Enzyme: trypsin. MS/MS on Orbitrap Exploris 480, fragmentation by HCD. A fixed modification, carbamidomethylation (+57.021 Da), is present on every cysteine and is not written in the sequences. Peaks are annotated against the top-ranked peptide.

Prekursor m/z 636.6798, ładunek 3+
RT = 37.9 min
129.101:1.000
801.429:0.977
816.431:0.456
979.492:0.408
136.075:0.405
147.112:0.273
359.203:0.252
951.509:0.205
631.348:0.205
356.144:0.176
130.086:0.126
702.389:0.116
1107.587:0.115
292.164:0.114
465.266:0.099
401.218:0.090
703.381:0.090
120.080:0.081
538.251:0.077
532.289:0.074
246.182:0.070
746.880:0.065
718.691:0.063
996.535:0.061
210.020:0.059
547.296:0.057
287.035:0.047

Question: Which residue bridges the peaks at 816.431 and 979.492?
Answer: The gap equals 163.061 and corresponds to tyrosine (Y), which has a residue mass of 163.063.

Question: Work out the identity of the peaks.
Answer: 120.08 is imm F | 129.10 is y1-H2O | 130.09 is y1-NH3 | 136.08 is imm Y | 147.11 is y1 | 246.18 is y2 | 292.16 is int YK | 356.14 is int PEE | 401.22 is y7 2+ | 465.27 is y8 2+ | 532.29 is b4 | 631.35 is b5 | 702.39 is b6 | 801.43 is y7 | 816.43 is b7 | 979.49 is b8 | 1107.59 is b9

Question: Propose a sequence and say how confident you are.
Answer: LRFDVANYKPEEVTVK
Probability correct: 0.99